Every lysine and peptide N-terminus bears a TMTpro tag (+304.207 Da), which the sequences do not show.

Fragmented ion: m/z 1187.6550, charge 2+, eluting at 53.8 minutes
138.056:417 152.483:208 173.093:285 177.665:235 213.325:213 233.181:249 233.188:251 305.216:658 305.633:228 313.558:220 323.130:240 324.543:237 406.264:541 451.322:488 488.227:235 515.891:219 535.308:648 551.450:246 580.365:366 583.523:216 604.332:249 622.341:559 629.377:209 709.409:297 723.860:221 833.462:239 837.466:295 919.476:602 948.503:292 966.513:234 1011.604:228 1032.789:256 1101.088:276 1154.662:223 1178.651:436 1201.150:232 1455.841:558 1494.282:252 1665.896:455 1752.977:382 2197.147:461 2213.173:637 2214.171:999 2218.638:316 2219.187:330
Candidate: TESPAEGKEQEEK
Certainty: 0.99
Could also be: none
PTMs: only the fixed ones | Formula: C83[13C]21H171N19[15N]6O36 | Precursor mass error: +4.6 ppm | Neutral mass: 2373.295 Da
Fragment assignments: cleaved tag 305.216 | b1 406.264 | y1 451.322 | b2 535.308 | y2 580.365 | b3-H2O 604.332 | b3 622.341 | y3 709.409 | b10^2 833.462 | y4 837.466 | b6 919.476 | y5-H2O 948.503 | y5 966.513 | precursor-H2O^2 1178.651 | y7 1455.841 | b10 1665.896 | y10 1752.977

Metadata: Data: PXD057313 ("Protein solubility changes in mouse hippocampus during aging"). The biological source of the sample is Mus musculus. The study examines how protein solubility changes in the mouse hippocampus during aging, profiling soluble and insoluble protein fractions. Samples from different ages and fractions were labelled with 18-plex TMT, pooled, and fractionated by basic pH reverse phase chromatography, so each run holds all conditions. Sample details: run type: fraction series; material: hippocampus; fraction: 27. Peptides were produced with trypsin as the protease. Precursors were fragmented using HCD; instrument: Orbitrap Exploris 480.